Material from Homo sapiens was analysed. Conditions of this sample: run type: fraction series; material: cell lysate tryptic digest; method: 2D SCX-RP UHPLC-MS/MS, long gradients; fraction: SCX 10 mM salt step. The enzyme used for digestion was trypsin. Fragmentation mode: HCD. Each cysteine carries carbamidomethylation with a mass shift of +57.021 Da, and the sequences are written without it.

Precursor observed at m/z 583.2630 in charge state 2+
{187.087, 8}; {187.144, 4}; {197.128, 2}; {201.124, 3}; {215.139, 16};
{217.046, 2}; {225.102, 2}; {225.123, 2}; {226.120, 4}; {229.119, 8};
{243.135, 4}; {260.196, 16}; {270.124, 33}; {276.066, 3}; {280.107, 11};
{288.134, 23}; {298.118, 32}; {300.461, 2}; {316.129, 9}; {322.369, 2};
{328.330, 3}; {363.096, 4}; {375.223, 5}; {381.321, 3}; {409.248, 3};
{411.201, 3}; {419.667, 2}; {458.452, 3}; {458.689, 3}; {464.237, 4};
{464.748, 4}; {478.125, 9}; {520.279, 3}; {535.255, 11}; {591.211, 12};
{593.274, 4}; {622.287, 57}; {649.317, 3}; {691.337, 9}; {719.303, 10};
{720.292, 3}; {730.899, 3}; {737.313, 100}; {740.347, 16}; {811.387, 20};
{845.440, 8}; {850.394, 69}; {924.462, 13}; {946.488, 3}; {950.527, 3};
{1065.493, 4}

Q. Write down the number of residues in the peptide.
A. It contains 9 residues.

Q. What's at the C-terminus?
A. Residue: lysine (K).

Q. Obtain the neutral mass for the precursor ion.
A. Using (m/z − 1.00728) × 2, the mass is 1164.511 Da.

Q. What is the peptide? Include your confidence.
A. EWLN(deam)SCDLK - firm

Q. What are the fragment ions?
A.
m/z 737.313: y6
m/z 850.394: y7
m/z 622.287: y5
m/z 298.118: b2-H2O
m/z 288.134: a2
m/z 260.196: y2
m/z 535.255: y4
m/z 719.303: y6-H2O
m/z 478.125: int(N(deam)SCD)
m/z 316.129: b2
m/z 229.119: int(LN(deam))
m/z 375.223: y3
m/z 363.096: int(N(deam)SC)
m/z 276.066: int(CD)
m/z 720.292: y6-NH3
m/z 201.124: int(LN(deam)-CO)
m/z 411.201: b3-H2O

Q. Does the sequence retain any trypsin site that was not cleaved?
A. No site was missed.